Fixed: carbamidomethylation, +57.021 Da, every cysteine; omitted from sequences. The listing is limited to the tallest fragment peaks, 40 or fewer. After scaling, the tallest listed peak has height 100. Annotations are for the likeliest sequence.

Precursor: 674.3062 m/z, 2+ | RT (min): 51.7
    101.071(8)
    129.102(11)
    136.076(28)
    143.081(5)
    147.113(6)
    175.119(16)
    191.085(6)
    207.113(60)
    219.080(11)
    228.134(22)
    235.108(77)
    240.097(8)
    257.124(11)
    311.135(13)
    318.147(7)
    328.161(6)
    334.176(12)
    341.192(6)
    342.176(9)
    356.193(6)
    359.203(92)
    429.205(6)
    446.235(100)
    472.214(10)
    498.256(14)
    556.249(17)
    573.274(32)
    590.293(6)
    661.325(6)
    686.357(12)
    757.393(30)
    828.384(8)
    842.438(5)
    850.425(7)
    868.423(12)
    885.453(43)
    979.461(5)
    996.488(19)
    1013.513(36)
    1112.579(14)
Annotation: 147.113 y1 | 828.384 y8 | 219.080 b2 | 318.147 b3 | 129.102 y1-H2O | 191.085 a2
Proposed sequence: SMVAMHDGDLSGK
ID confidence: high, 90%
Other candidates: none found
Mods: none | Monoisotopic mass: 1346.5959 Da | Share of listed intensity explained: 6% | Cleavages seen: 4 of 12 | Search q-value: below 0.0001 | Source protein: EF-hand domain-containing protein (DPMN_074428, A0A9D3YEZ6) | Position in protein: 197-209

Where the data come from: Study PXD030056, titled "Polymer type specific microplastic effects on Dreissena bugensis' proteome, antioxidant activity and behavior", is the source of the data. The sample under study is from Dreissena rostriformis bugensis. The sample: material: digestive gland. Digested with trypsin. The measurements were made on Q Exactive HF-X.